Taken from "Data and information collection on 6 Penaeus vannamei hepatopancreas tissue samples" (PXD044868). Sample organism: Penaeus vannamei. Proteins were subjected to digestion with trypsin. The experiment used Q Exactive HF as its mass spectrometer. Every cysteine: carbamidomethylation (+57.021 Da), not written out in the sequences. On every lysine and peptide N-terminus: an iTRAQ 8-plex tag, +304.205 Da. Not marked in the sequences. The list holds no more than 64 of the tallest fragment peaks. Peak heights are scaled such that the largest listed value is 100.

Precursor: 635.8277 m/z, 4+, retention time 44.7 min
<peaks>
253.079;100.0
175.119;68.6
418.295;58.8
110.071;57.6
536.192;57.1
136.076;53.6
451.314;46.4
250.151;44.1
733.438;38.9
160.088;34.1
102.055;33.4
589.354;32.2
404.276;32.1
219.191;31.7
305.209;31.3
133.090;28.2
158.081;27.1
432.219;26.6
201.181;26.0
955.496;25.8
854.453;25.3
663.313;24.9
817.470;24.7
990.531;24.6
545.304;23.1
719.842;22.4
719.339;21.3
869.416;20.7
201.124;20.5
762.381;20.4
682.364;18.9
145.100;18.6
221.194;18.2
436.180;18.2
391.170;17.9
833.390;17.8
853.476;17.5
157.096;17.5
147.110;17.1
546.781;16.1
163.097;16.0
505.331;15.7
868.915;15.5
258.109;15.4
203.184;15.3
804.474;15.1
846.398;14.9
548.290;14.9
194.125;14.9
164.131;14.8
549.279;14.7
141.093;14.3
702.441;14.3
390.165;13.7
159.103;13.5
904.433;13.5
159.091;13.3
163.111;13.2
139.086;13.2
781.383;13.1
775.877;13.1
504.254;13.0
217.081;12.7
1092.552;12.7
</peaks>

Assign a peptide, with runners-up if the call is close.
LSEVAADLSEEHTTAHLAGER
Reliability: very high, 99%

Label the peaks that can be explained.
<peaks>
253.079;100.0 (?)
175.119;68.6 (y1)
418.295;58.8 (b1)
110.071;57.6 (immonium H)
536.192;57.1 (?)
136.076;53.6 (?)
451.314;46.4 (?)
250.151;44.1 (?)
733.438;38.9 (b4)
160.088;34.1 (?)
102.055;33.4 (immonium E)
589.354;32.2 (?)
404.276;32.1 (?)
219.191;31.7 (?)
305.209;31.3 (?)
133.090;28.2 (?)
158.081;27.1 (?)
432.219;26.6 (y4)
201.181;26.0 (?)
955.496;25.8 (y9)
854.453;25.3 (y8)
663.313;24.9 (?)
817.470;24.7 (?)
990.531;24.6 (b7)
545.304;23.1 (y5)
719.842;22.4 (y13^2 13C)
719.339;21.3 (y13^2)
869.416;20.7 (y16^2 13C)
201.124;20.5 (?)
762.381;20.4 (?)
682.364;18.9 (y6)
145.100;18.6 (?)
221.194;18.2 (?)
436.180;18.2 (?)
391.170;17.9 (?)
833.390;17.8 (y15^2)
853.476;17.5 (?)
157.096;17.5 (?)
147.110;17.1 (?)
546.781;16.1 (y10^2)
163.097;16.0 (?)
505.331;15.7 (b2)
868.915;15.5 (y16^2)
258.109;15.4 (internal AAD)
203.184;15.3 (?)
804.474;15.1 (b5)
846.398;14.9 (?)
548.290;14.9 (?)
194.125;14.9 (?)
164.131;14.8 (?)
549.279;14.7 (?)
141.093;14.3 (?)
702.441;14.3 (?)
390.165;13.7 (?)
159.103;13.5 (?)
904.433;13.5 (y17^2)
159.091;13.3 (?)
163.111;13.2 (?)
139.086;13.2 (?)
781.383;13.1 (?)
775.877;13.1 (y14^2)
504.254;13.0 (?)
217.081;12.7 (?)
1092.552;12.7 (y10)
</peaks>